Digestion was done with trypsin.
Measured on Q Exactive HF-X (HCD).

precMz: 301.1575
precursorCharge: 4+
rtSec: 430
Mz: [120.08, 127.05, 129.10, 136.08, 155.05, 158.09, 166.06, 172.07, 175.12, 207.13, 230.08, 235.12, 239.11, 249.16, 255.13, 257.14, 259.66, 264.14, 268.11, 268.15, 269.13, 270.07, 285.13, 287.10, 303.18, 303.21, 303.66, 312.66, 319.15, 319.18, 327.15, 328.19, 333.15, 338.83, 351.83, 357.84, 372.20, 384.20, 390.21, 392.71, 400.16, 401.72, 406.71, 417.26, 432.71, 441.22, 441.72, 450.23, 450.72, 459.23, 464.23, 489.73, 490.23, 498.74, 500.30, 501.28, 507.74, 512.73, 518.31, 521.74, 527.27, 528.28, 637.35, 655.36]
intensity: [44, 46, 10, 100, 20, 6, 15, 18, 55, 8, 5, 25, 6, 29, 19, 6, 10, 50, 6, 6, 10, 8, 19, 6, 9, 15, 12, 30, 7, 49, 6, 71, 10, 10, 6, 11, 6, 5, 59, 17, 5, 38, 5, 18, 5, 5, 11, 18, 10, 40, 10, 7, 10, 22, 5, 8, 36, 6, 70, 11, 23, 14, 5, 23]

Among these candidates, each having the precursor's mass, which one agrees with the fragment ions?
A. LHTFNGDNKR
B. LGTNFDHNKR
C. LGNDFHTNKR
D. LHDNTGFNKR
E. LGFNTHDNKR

Option C. Ion matches (b and y): 4 for A, 3 for B, 10 for C, 3 for D and 3 for E.

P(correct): 99%
Interpreted peaks: 120.08: immonium F | 158.09: y1-NH3 | 172.07: int GN | 175.12: y1 | 230.08: int ND | 239.11: int HT | 257.14: int FH-CO | 259.66: y4 2+ | 268.15: y6 3+ | 285.13: int FH | 287.10: int GND | 303.21: y2 | 319.18: y5-H2O 2+ | 328.19: y5 2+ | 392.71: y6-H2O 2+ | 400.16: int DFH | 401.72: y6 2+ | 417.26: y3 | 450.23: y7-H2O 2+ | 450.72: y7-NH3 2+ | 459.23: y7 2+ | 500.30: y4-H2O | 501.28: y4-NH3 | 507.74: y8-NH3 2+ | 518.31: y4 | 637.35: y5-H2O | 655.36: y5